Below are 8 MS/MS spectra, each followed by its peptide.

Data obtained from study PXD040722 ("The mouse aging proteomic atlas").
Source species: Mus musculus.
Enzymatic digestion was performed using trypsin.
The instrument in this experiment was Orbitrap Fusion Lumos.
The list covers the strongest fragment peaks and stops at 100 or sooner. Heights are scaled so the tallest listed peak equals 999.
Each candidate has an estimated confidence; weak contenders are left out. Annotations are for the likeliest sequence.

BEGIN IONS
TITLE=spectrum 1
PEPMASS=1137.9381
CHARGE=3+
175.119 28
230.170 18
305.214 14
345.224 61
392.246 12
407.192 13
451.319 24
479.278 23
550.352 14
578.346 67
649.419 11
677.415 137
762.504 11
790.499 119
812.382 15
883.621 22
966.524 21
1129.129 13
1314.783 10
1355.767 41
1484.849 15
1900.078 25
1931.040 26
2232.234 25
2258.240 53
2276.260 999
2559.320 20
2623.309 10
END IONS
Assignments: 451.319 is y1 +K[+304.2071] | 883.621 is y2 +K[+304.2071] | 1314.783 is y7 | 392.246 is b1 +[+304.2071]-S | 479.278 is b2 +S | 578.346 is b3 +V | 677.415 is b4 +V | 790.499 is b5 +I | 1484.849 is y9-64 | 550.352 is a3 | 649.419 is a4 | 762.504 is a5 | 407.192 is int PPPD | 305.214 is intact tag
Top candidate: [+304.2071]-SSVVIPPPDYLEC[+45.9877]LSM[+15.9949]GATSDK[+304.2071]K[+304.2071] (90%)

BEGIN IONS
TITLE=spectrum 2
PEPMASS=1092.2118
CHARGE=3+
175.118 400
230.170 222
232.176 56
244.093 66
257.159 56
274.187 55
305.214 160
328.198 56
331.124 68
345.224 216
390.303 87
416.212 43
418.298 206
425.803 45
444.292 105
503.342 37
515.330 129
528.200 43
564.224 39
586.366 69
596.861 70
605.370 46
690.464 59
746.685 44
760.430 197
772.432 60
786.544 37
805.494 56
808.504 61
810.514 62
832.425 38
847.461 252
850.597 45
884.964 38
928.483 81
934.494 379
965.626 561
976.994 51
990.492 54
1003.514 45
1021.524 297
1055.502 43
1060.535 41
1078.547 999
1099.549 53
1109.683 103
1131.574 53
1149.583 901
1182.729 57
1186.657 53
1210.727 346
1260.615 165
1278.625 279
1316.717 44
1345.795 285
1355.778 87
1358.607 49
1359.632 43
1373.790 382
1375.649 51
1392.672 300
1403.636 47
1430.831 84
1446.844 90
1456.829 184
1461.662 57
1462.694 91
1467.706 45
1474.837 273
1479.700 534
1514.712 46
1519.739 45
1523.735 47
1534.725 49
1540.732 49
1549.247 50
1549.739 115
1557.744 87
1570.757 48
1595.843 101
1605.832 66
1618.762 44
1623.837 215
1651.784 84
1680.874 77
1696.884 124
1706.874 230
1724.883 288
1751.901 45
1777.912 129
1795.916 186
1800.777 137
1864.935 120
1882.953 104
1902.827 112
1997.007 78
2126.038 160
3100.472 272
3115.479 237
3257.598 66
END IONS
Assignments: 175.118 is y1 +R | 274.187 is y2 +V | 345.224 is y3 +A | 444.292 is y4 +V | 515.330 is y5 +A | 586.366 is y6 +A | 760.430 is y8 +SS | 847.461 is y9 +S | 934.494 is y10 +S | 1021.524 is y11 +S | 1078.547 is y12 +G | 1149.583 is y13 +A | 1278.625 is y14 +E | 1392.672 is y15 +N | 1479.700 is y16 +S | 1651.784 is y18 +TA | 1800.777 is y19 +C[+45.9877] | 418.298 is b1 +[+304.2071]-L | 850.597 is b2 +K[+304.2071] | 425.803 is b2^2 | 965.626 is b3 +D | 1109.683 is b5 +SG | 1210.727 is b6 +T | 1373.790 is b7 +Y | 1474.837 is b8 +T | 1623.837 is b9 +C[+45.9877] | 1724.883 is b10 +T | 1795.916 is b11 +A | 1882.953 is b12 +S | 1997.007 is b13 +N | 2126.038 is b14 +E | 257.159 is y2-17 | 328.198 is y3-17 | 1003.514 is y11-18 | 1060.535 is y12-18 | 1131.574 is y13-18 | 1260.615 is y14-18 | 1375.649 is y15-17 | 596.861 is b6-18^2 | 1355.778 is b7-18 | 1456.829 is b8-18 | 1605.832 is b9-18 | 1706.874 is b10-18 | 1777.912 is b11-18 | 1864.935 is b12-18 | 990.492 is b13-17^2 | 390.303 is a1 | 1182.729 is a6 | 1345.795 is a7 | 1446.844 is a8 | 1595.843 is a9 | 1696.884 is a10 | 244.093 is int NE | 331.124 is int SNE | 305.214 is intact tag
Top candidate: [+304.2071]-LK[+304.2071]DSGTYTC[+45.9877]TASNEAGSSSSSAAVAVR (90%)

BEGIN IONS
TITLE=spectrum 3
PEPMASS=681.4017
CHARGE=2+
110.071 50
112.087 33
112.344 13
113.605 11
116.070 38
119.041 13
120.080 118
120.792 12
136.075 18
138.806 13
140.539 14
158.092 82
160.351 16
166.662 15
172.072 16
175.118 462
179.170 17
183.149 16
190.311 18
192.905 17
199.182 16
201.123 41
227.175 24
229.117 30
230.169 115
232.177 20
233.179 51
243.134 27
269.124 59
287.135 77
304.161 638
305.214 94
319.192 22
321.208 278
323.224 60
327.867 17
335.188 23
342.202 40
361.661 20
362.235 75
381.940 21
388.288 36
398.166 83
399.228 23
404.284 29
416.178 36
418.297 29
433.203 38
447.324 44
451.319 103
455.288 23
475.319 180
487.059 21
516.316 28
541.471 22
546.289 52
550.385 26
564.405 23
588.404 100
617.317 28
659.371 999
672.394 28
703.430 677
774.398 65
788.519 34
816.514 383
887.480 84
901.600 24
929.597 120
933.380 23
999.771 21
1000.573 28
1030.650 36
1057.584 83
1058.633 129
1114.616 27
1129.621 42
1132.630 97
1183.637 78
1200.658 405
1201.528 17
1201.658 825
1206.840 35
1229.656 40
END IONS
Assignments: 175.118 is y1 +R | 304.161 is y2 +E | 433.203 is y3 +E | 546.289 is y4 +I | 659.371 is y5 +L | 774.398 is y6 +D | 887.480 is y7 +I | 1000.573 is y8 +I | 362.235 is b1 +[+304.2071]-G | 475.319 is b2 +I | 588.404 is b3 +I | 703.430 is b4 +D | 816.514 is b5 +L | 929.597 is b6 +I | 1058.633 is b7 +E | 158.092 is y1-17 | 287.135 is y2-17 | 416.178 is y3-17 | 447.324 is a2 | 788.519 is a5 | 901.600 is a6 | 1030.650 is a7 | 672.394 is precursor-18^2 | 199.182 is int II-28 | 201.123 is int ID-28 | 227.175 is int II | 229.117 is int ID | 243.134 is int IE | 342.202 is int IID | 455.288 is int IIDL | 112.087 is Imm-R-17 | 305.214 is intact tag
Top candidate: [+304.2071]-GIIDLIEER (99%)

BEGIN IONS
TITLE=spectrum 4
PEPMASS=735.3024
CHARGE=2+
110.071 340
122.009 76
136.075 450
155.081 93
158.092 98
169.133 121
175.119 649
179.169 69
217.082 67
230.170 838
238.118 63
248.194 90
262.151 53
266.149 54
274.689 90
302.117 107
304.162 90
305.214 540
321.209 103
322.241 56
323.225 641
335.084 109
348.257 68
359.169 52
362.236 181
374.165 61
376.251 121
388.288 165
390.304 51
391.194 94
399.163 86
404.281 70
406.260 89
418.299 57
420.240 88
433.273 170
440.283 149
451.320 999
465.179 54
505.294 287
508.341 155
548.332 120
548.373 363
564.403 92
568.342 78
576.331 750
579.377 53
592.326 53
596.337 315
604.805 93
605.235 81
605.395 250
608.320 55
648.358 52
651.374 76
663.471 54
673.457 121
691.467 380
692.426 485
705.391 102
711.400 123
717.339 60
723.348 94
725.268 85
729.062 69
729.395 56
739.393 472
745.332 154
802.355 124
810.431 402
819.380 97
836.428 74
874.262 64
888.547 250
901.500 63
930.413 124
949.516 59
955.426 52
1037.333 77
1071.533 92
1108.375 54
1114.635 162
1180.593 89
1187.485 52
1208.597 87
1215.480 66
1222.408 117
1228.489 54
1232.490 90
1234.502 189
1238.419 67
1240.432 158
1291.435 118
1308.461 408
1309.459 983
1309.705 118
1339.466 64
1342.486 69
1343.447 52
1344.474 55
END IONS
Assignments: 175.119 is y1 +R | 304.162 is y2 +E | 391.194 is y3 +S | 725.268 is y6 +GQC[+45.9877] | 874.262 is y7 +C[+45.9877] | 1037.333 is y8 +Y | 1108.375 is y9 +A | 362.236 is b1 +[+304.2071]-G | 433.273 is b2 +A | 596.337 is b3 +Y | 745.332 is b4 +C[+45.9877] | 802.355 is b5 +G | 930.413 is b6 +Q | 158.092 is y1-17 | 374.165 is y3-17 | 568.342 is a3 | 717.339 is a4 | 136.075 is Imm-Y | 305.214 is intact tag
Top candidate: [+304.2071]-GAYC[+45.9877]GQC[+45.9877]SER (90%)

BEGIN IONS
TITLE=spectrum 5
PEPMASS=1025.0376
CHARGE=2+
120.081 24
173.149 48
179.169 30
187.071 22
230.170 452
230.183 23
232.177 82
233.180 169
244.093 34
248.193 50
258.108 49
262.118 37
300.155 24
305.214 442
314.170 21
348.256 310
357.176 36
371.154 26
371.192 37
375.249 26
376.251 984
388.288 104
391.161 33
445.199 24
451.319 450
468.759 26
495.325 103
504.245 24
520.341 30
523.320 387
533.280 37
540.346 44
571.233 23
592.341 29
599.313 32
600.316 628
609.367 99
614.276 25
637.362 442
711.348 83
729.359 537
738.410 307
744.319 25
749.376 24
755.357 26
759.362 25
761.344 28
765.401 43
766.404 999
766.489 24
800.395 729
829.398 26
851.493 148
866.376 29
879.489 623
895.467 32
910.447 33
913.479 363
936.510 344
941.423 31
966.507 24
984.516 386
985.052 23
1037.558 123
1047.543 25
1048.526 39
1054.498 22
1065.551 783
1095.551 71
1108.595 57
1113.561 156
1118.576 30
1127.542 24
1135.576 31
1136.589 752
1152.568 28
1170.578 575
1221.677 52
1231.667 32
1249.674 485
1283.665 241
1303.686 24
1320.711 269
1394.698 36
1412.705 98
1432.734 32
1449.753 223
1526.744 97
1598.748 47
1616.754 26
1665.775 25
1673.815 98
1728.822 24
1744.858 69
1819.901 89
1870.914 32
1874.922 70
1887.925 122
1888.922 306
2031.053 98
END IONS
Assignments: 451.319 is y1 +K[+304.2071] | 600.316 is y2 +C[+45.9877] | 729.359 is y3 +E | 800.395 is y4 +A | 913.479 is y5 +L | 984.516 is y6 +A | 1113.561 is y7 +E | 1170.578 is y8 +G | 1283.665 is y9 +L | 1412.705 is y10 +E | 1526.744 is y11 +N | 1673.815 is y12 +F | 376.251 is b1 +[+304.2071]-A | 523.320 is b2 +F | 637.362 is b3 +N | 766.404 is b4 +E | 879.489 is b5 +L | 936.510 is b6 +G | 1065.551 is b7 +E | 1136.589 is b8 +A | 1249.674 is b9 +L | 1320.711 is b10 +A | 1449.753 is b11 +E | 1598.748 is b12 +C[+45.9877] | 711.348 is y3-18 | 895.467 is y5-18 | 966.507 is y6-18 | 1095.551 is y7-18 | 1152.568 is y8-18 | 1394.698 is y10-18 | 749.376 is b4-17 | 1047.543 is b7-18 | 1048.526 is b7-17 | 1118.576 is b8-18 | 1231.667 is b9-18 | 1303.686 is b10-17 | 1432.734 is b11-17 | 348.256 is a1 | 495.325 is a2 | 609.367 is a3 | 738.410 is a4 | 851.493 is a5 | 1037.558 is a7 | 1108.595 is a8 | 1221.677 is a9 | 187.071 is int GE | 244.093 is int NE | 258.108 is int GEA | 262.118 is int FN | 300.155 is int ELG | 314.170 is int EAL | 357.176 is int NEL | 371.192 is int LGEA | 391.161 is int FNE | 504.245 is int FNEL | 120.081 is Imm-F | 305.214 is intact tag
Top candidate: [+304.2071]-AFNELGEALAEC[+45.9877]K[+304.2071] (90%)

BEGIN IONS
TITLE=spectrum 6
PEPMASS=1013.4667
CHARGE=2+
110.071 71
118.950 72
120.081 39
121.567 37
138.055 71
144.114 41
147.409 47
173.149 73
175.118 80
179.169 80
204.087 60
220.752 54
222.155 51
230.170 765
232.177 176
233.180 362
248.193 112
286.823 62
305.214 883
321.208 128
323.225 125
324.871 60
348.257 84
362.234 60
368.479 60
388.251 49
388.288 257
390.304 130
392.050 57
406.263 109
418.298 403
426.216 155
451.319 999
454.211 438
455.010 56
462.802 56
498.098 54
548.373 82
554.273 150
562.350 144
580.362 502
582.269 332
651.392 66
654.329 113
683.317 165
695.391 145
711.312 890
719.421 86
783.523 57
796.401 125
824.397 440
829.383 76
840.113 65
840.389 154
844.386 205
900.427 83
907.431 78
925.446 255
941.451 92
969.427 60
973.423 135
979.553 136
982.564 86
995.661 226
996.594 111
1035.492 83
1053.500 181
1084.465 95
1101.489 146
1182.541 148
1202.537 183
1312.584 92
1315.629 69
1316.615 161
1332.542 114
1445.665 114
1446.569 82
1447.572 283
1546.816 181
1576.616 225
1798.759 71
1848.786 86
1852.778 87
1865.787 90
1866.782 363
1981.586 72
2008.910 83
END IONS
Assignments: 451.319 is y1 +K[+304.2071] | 580.362 is y2 +E | 695.391 is y3 +D | 844.386 is y4 +C[+45.9877] | 973.423 is y5 +E | 1101.489 is y6 +Q | 1202.537 is y7 +T | 1315.629 is y8 +L | 454.211 is b1 +[+304.2071]-C[+45.9877] | 582.269 is b2 +Q | 711.312 is b3 +E | 824.397 is b4 +L | 925.446 is b5 +T | 1053.500 is b6 +Q | 1182.541 is b7 +E | 1446.569 is b9 +C[+45.9877]D | 562.350 is y2-18 | 1084.465 is y6-17 | 907.431 is b5-18 | 1035.492 is b6-18 | 426.216 is a1 | 554.273 is a2 | 683.317 is a3 | 796.401 is a4 | 305.214 is intact tag
Top candidate: [+304.2071]-C[+45.9877]QELTQEC[+45.9877]DEK[+304.2071] (90%)

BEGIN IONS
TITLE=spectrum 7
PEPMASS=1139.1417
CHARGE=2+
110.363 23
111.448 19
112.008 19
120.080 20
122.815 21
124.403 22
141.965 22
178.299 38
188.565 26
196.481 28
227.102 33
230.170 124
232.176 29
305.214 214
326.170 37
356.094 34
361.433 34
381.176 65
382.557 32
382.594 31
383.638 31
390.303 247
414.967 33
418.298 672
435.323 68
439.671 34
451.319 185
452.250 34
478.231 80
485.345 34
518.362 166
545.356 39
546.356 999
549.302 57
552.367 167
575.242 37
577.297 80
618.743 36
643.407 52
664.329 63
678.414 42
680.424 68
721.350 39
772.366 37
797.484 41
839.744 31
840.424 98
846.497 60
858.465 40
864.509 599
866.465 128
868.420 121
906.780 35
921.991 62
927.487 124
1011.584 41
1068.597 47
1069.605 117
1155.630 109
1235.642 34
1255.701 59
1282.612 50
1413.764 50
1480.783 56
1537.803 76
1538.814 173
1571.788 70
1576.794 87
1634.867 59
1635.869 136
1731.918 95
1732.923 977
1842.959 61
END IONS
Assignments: 451.319 is y1 +K[+304.2071] | 552.367 is y2 +T | 680.424 is y3 +Q | 864.509 is y5 +PS | 1011.584 is y6 +F | 1068.597 is y7 +G | 1155.630 is y8 +S | 1480.783 is y11 +PEV | 1537.803 is y12 +G | 1634.867 is y13 +P | 1731.918 is y14 +P | 866.465 is y14^2 | 418.298 is b1 +[+304.2071]-L | 546.356 is b2 +Q | 643.407 is b3 +P | 797.484 is b5 +PG | 1413.764 is b11 | 846.497 is y5-18 | 1842.959 is y15-17 | 390.303 is a1 | 518.362 is a2 | 227.102 is int PE | 326.170 is int PEV | 381.176 is int PGPE | 478.231 is int PPGPE | 577.297 is int PPGPEV | 120.080 is Imm-F | 305.214 is intact tag
Top candidate: [+304.2071]-LQPPGPEVSGFPSQTK[+304.2071] (99%)

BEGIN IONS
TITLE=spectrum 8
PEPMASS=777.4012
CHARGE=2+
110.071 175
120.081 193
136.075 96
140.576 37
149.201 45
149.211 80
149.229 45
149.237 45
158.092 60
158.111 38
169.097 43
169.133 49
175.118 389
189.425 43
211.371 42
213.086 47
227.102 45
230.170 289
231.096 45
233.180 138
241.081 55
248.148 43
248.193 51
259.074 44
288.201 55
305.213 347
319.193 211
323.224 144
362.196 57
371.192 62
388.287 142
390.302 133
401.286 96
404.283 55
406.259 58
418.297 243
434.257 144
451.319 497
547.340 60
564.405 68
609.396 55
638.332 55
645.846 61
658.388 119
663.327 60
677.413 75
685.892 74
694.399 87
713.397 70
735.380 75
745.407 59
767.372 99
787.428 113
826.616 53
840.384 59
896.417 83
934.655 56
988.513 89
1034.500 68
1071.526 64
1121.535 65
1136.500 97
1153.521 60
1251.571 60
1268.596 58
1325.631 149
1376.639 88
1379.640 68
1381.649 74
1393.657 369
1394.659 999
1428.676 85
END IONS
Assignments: 175.118 is y1 +R | 288.201 is y2 +L | 401.286 is y3 +L | 658.388 is y5 +QE | 787.428 is y6 +E | 1136.500 is y9 +C[+45.9877]AE | 418.297 is b1 +[+304.2071]-L | 638.332 is b3 +C[+45.9877]A | 767.372 is b4 +E | 896.417 is b5 +E | 1153.521 is b7 +QE | 158.092 is y1-17 | 390.302 is a1 | 305.213 is intact tag
Top candidate: [+304.2071]-LC[+45.9877]AEEQELLR (90%)